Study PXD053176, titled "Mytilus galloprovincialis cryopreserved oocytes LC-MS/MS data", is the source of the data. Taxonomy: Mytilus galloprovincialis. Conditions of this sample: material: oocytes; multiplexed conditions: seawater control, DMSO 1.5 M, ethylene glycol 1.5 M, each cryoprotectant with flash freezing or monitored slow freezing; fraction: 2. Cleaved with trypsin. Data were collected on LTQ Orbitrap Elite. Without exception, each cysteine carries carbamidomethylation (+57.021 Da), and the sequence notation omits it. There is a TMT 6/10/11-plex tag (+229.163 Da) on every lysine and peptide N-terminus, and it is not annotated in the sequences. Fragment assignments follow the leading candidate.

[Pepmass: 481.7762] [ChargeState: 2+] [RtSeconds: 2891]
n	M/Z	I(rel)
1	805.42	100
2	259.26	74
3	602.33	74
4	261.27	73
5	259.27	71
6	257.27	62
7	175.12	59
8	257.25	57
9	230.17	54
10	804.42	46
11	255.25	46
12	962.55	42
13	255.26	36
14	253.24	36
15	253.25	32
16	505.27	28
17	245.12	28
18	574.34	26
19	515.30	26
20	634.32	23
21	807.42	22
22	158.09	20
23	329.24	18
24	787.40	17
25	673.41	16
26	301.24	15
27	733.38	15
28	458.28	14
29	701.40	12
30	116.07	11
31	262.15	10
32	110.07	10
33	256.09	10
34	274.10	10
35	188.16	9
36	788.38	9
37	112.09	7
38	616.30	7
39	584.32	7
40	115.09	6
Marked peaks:
175.12	y(1) +R
262.15	y(2) +S
505.27	y(5) +GSV
634.32	y(6) +E
329.24	b(1) +V
458.28	b(2) +E
515.30	b(3) +G
602.33	b(4) +S
701.40	b(5) +V
158.09	y(1)-NH3
245.12	y(2)-NH3
616.30	y(6)-H2O
584.32	b(4)-H2O
301.24	a(1)
574.34	a(4)
673.41	a(5)
962.55	p
256.09	int(EGS-H2O)
274.10	int(EGS)
112.09	imm(R-NH3)
230.17	whole tag
Possible peptides: {"VEGSVSR": "very strong, 99%"}
PTMs: only the fixed ones
Elemental formula: C37[13C]4H72N11[15N]O14
Precursor mass error: -1.8 ppm
Intensity explained: 41%
Backbone bonds with an ion: 6 of 6
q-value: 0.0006
Organism: Mytilus galloprovincialis
Observed mass: 961.538 Da
Residues the ladder does not order: none